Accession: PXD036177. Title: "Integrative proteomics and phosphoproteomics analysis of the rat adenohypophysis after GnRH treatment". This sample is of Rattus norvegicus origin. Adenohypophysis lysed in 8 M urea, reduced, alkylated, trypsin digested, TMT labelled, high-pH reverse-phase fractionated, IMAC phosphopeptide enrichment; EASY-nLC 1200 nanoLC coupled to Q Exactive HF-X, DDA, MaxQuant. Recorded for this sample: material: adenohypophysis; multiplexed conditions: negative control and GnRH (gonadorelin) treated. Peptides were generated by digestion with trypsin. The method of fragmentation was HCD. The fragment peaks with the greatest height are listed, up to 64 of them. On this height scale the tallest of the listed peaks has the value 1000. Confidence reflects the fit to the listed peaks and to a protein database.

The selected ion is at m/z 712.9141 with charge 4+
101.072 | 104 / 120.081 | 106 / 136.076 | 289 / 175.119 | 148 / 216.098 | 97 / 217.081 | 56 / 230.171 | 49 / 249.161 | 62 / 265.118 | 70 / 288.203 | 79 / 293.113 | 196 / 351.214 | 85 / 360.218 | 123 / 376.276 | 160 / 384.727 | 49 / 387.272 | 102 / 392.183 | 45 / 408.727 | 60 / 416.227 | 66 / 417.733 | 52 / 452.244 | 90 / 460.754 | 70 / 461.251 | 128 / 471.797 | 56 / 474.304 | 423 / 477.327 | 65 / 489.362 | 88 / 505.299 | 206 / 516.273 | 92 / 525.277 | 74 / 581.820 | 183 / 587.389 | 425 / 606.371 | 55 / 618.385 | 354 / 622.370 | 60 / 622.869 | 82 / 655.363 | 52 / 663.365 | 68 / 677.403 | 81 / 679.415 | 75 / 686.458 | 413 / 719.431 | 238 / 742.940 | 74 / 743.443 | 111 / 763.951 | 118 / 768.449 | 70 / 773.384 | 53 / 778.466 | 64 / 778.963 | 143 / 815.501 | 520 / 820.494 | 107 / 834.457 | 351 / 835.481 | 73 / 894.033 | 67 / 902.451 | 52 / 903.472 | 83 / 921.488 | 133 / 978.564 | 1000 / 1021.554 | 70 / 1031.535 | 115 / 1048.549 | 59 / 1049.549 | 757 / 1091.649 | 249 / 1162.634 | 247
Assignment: [TMT6plex]-ADPAALMASLQLLPSPTPNLEIK[TMT6plex] - 90%
Modified residues: a TMT 6/10/11-plex tag on the N-terminus and a TMT 6/10/11-plex tag on K23
Chemical formula: C123[13C]8H220N28[15N]2O37S
Calculated mass: 2847.6185 Da
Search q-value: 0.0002
Fragment annotation: y1 = 376.276, y2 = 489.362, y6 2+ = 471.797, y11 2+ = 719.431, b5 = 655.363, b6 = 768.449, imm Q = 101.072, whole tag = 230.171